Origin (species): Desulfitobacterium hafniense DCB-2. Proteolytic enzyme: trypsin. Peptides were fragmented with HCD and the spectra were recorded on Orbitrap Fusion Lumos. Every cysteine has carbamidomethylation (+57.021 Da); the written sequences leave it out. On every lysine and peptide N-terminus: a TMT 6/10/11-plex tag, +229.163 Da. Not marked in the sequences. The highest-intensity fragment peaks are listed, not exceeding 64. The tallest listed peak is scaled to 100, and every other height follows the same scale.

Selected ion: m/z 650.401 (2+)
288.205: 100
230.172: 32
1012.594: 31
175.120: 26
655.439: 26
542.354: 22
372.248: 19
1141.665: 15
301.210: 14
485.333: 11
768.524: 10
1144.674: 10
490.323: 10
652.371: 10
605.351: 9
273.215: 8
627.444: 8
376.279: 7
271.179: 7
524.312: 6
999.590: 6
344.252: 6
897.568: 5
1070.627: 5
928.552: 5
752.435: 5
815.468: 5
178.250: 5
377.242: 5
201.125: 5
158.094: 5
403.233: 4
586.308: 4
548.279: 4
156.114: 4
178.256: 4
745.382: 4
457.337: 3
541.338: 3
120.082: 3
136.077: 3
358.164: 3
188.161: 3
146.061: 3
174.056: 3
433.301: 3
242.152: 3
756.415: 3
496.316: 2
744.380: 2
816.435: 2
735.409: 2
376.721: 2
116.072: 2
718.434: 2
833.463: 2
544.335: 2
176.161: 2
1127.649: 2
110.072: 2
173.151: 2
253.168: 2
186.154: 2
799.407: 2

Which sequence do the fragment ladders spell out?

Precursor neutral mass is 1298.787 Da (m/z 650.401, charge state 2+).

y series, read from the C-terminus, starting from water plus a proton (19.018):
y1 175.120: +156.102 = R
y2 288.205: +113.085 = L/I
y3 403.233: +115.028 = D
y ion 815.468: +412.235 = a gap, not read here
y ion 928.552: +113.084 = L/I
y ion 999.590: +71.038 = A
The whole peptide (MH+) lies 300.20 above the last y ion, matching A with the terminal +229.16

Beginning at a proton (1.007), read the b ions from the N-terminus:
b1 301.210: +300.203 = A with the terminal +229.16
b2 372.248: +71.038 = A
b3 485.333: +113.085 = L/I
b4 542.354: +57.021 = G
b5 655.439: +113.085 = L/I
b6 768.524: +113.085 = L/I
b7 897.568: +129.044 = E
b8 1012.594: +115.026 = D
Subtracting water and the last b ion from MH+: 269.19 = a gap that could be L/I + R

The peptide that matches is AALGLIEDIR, with a calculated mass of 1298.776 Da. The ladders do not distinguish L from I.

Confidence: very high, 99%
What each peak is: y1-NH3 158.094, y1 175.120, cleaved tag 230.172, int. ALG 242.152, y2-NH3 271.179, a1 273.215, y2 288.205, b1 301.210, a2 344.252, int. IED 358.164, b2 372.248, y3 403.233, a3 457.337, b3 485.333, b4 542.354, a5 627.444, b5 655.439, b6 768.524, y7 815.468, b7 897.568, y8 928.552, y9 999.590, b8 1012.594